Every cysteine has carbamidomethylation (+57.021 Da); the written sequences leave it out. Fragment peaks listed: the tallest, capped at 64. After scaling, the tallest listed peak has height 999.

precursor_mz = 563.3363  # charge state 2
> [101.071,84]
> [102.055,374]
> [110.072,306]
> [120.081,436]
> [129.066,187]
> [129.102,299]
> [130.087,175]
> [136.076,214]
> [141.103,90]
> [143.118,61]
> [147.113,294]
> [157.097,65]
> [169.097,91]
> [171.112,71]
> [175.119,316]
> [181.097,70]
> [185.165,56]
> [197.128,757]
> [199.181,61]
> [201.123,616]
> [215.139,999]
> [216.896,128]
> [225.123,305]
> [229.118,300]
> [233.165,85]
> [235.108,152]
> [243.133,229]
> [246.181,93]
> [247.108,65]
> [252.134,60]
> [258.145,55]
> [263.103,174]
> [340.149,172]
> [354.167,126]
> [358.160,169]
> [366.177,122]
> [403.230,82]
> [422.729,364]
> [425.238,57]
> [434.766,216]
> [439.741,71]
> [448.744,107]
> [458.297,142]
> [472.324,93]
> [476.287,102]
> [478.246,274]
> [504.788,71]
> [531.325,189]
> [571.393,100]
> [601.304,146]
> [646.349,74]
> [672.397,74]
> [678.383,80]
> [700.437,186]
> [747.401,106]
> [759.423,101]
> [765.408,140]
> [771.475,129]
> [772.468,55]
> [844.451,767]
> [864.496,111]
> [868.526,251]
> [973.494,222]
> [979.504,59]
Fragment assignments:
- y_1, 175.119
- y_4, 472.324
- y_5, 571.393
- y_6, 700.437
- y_7, 771.475
- y_8, 868.526
- y_8^2+, 434.766
- b_2, 157.097
- b_3, 258.145
- y_9-H2O^2+, 476.287
- a_2, 129.102
- immonium E, 102.055
Call: VGTPAEVALIR (0.99)
PTMs: none
Elemental formula: C50H88N14O15
Calculated mass: 1124.6554 Da
Precursor error: +2.4 ppm
Bond coverage: 7 of 10
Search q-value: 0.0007
Source protein: Mitochondrial 2-oxoglutarate/malate carrier protein (SLC25A11, Q02978)
Residues: 136-146
Organism: Homo sapiens
Measured neutral mass: 1124.658 Da
Cleavage: one end was not made by the enzyme

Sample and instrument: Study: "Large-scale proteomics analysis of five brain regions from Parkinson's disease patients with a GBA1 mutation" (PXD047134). Sample organism: Homo sapiens. Protein digestion was performed with trypsin. These are HCD spectra acquired on Q Exactive HF.